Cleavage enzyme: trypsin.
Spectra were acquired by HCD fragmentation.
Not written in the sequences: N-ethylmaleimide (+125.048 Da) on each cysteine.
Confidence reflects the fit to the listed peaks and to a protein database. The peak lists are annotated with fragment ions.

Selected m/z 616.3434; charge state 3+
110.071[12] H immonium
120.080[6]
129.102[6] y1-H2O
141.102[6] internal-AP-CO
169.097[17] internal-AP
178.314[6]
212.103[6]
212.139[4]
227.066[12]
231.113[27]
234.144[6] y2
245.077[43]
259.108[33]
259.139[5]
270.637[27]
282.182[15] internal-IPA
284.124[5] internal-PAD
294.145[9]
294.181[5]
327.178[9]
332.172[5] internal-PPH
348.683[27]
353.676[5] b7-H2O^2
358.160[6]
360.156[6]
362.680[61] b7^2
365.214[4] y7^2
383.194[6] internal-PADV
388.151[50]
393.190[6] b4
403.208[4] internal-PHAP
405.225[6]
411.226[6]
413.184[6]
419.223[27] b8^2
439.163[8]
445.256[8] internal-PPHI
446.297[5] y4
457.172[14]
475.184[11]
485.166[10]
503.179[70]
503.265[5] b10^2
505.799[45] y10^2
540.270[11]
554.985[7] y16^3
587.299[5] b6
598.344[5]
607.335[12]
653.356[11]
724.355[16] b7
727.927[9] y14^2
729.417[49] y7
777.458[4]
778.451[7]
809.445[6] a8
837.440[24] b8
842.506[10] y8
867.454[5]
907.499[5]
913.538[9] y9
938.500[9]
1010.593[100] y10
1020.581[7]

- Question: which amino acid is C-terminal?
  Residue: lysine (K).

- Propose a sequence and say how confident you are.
  SPHAPPHIPALPADVLSK 99%